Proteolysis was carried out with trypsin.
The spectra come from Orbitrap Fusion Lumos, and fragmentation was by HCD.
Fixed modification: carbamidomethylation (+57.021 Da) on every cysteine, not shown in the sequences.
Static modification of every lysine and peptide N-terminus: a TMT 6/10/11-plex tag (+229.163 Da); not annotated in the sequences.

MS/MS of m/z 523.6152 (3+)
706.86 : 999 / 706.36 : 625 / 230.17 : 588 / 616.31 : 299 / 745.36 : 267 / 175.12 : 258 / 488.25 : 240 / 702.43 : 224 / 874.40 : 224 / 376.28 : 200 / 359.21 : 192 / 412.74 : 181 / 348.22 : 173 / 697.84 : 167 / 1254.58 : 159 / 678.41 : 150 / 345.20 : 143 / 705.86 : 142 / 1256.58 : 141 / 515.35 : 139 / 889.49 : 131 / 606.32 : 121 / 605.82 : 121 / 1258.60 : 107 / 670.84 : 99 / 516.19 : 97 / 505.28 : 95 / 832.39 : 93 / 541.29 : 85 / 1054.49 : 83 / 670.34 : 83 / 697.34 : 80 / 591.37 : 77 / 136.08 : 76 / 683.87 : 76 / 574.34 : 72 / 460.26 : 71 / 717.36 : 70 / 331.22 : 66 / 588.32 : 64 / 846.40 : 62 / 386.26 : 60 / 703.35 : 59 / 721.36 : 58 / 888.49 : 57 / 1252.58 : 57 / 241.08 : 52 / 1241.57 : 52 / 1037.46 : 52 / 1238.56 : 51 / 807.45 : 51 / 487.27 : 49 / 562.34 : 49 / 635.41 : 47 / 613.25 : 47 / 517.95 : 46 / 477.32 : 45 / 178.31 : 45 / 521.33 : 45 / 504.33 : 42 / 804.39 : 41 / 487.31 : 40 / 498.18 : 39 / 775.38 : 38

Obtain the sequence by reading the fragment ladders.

Precursor m/z 523.6152 at 3+ works out to 1567.824 Da neutral mass.

For the b series, read from the N-terminus and start from a proton (1.007):
b1 359.21: +358.20 = E with the terminal +229.16
b2 488.25: +129.04 = E
b3 616.31: +128.06 = Q
b4 745.36: +129.05 = E
b5 874.40: +129.04 = E
b6 1037.46: +163.06 = Y
The gap from the last b ion to the whole peptide (MH+, less water) is 513.36, which corresponds to a gap (could be K(+229.16) + R, in either order)

Reading, N- to C-terminus: EEQEEY<gap 513.36> (unresolved stretches are given as masses).

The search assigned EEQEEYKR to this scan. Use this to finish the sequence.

Gap 513.36 -> K[TMT6plex]R (513.359)
Calculated mass 1567.825 Da; observed 1567.824 Da.

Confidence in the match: very high, 99%
Explained peaks:
| m/z | ion |
|---|---|
| 230.17 | whole tag |
| 616.31 | b3 |
| 745.36 | b4 |
| 175.12 | y1 |
| 488.25 | b2 |
| 874.40 | b5 |
| 359.21 | b1 |
| 412.74 | y4++ |
| 348.22 | y3++ |
| 678.41 | y3-NH3 |
| 515.35 | y2-NH3 |
| 606.32 | y7++ iso1 |
| 605.82 | y7++ |
| 516.19 | int EQEE |
| 541.29 | y6++ |
| 136.08 | imm Y |
| 460.26 | a2 |
| 717.36 | a4 |
| 331.22 | a1 |
| 588.32 | a3 |
| 846.40 | a5 |
| 1037.46 | b6 |
| 807.45 | y4-NH3 |